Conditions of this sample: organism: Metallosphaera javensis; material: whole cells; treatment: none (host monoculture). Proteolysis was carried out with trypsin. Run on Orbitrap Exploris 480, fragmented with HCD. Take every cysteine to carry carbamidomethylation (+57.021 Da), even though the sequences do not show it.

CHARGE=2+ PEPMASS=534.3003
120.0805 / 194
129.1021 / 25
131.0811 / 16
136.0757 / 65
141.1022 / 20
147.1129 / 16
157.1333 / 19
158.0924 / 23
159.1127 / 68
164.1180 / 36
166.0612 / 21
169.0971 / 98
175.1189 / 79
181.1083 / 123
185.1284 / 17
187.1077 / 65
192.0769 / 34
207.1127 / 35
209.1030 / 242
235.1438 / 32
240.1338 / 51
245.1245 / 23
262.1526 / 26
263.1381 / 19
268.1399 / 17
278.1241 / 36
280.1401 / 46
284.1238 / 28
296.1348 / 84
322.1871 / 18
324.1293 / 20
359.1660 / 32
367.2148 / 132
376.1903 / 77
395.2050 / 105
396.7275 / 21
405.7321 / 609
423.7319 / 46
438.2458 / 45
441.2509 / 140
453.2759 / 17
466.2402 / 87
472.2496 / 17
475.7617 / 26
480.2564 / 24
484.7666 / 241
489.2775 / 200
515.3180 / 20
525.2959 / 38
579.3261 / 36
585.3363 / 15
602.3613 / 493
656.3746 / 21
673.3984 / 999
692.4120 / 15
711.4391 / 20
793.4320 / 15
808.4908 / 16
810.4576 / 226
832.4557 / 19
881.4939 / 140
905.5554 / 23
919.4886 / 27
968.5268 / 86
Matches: {"VSAHALLNSR": 0.80, "VSAHAILNSR": 0.15}
These differ only by I and L, which have the same mass.
Measured neutral mass: 1066.586 Da
Fragment matches (best match): int AL-CO 157.1333, y1-NH3 158.0924, a2 159.1127, b2-H2O 169.0971, y1 175.1189, int AH-CO 181.1083, int AL 185.1284, b2 187.1077, int AH 209.1030, b3-H2O 240.1338, y2-NH3 245.1245, y2 262.1526, int SAH-H2O 278.1241, int AHA 280.1401, int SAH 296.1348, int HAL 322.1871, y3-NH3 359.1660, y3 376.1903, b4 395.2050, y7-H2O^2+ 396.7275, y7^2+ 405.7321, a5 438.2458, y8^2+ 441.2509, b5 466.2402, y4-NH3 472.2496, y9-H2O^2+ 475.7617, y9^2+ 484.7666, y4 489.2775, p-H2O^2+ 525.2959, b6 579.3261, y5-NH3 585.3363, y5 602.3613, y6-NH3 656.3746, y6 673.3984, b7 692.4120, y7-NH3 793.4320, y7 810.4576, y8 881.4939, y9 968.5268